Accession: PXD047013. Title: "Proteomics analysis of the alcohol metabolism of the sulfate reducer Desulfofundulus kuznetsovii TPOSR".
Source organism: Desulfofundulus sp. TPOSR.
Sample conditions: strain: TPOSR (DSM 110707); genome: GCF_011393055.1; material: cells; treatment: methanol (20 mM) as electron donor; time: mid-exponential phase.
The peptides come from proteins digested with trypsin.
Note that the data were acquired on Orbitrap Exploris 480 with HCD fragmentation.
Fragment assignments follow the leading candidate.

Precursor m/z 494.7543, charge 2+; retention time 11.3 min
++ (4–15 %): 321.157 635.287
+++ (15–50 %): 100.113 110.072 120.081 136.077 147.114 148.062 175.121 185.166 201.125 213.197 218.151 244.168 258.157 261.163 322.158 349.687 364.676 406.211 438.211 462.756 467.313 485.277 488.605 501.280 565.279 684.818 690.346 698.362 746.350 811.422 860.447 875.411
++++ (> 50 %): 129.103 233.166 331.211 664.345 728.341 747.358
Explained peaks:
- 175.121: y1
- 322.158: y2
- 565.279: y4
- 728.341: y5
- 364.676: y5^2
- 875.411: y6
- 438.211: y6^2
- 261.163: b2
- 258.157: y2-CH4SO
- 501.280: y4-CH4SO
- 664.345: y5-CH4SO
- 406.211: b3-H2O
- 233.166: a2
- 462.756: precursor-CH4SO^2
- 120.081: immonium F
- 136.077: immonium Y
ID: IFYKDM[Oxidation]R
Conf.: 99%
Close rivals: none
Modified residues: oxidation on M6
Molecular formula: C45H69N11O12S
Calculated mass: 987.4848 Da
Error: +9.4 ppm
Matched intensity: 42%
Bonds covered: 5 of 6
Neutral mass: 987.494 Da